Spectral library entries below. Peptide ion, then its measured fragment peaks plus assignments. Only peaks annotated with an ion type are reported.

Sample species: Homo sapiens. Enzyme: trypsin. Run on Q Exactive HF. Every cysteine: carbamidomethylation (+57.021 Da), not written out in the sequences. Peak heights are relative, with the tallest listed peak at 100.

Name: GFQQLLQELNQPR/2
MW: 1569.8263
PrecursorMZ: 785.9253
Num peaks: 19
101.072 37 imm. Q
102.055 13 imm. E
120.081 51 imm. F
177.102 36 a2
205.097 12 b2
242.151 10 internal QL
257.123 12 internal QQ
272.171 55 y2
276.133 12 internal FQ
400.231 10 y3
514.274 15 y4
574.304 12 b5
627.357 18 y5
756.403 17 y6
867.420 12 y7-NH3
884.460 80 y7
997.546 100 y8
1110.615 35 y9
1238.682 17 y10
Estimated confidence: highly likely

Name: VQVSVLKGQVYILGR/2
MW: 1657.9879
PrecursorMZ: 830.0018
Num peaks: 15
175.119 12 y1
200.139 10 a2
211.108 11 b2-NH3
228.134 100 b2
327.202 15 b3
396.223 11 b4-H2O
414.236 11 b4
666.906 9 y12++
771.943 13 y14-NH3++
848.491 11 y7
905.513 95 y8
1033.606 61 y9
1146.707 71 y10
1332.790 41 y12
1431.854 18 y13
Estimated confidence: almost certain

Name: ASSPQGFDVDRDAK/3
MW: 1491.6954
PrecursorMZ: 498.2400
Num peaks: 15
101.071 15 imm. Q
120.081 14 imm. F
129.103 100 y1-H2O
130.086 18 y1-NH3
131.081 12 a2
147.113 26 y1
159.076 6 b2
218.150 24 y2
228.098 12 b3-H2O
416.540 6 y11+++
489.273 6 y4
511.749 13 y9++
567.264 10 y10-NH3++
624.304 12 y11++
703.371 7 y6
Estimated confidence: almost certain

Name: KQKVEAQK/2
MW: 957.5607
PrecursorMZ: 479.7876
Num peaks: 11
129.102 100 y1-H2O
130.086 21 y1-NH3
147.112 28 y1
239.150 7 b2-H2O
240.133 11 b2-NH3
257.159 6 b2
346.207 9 y3
471.272 8 p-NH3++
574.315 20 y5
702.407 10 y6
830.466 9 y7
Estimated confidence: almost certain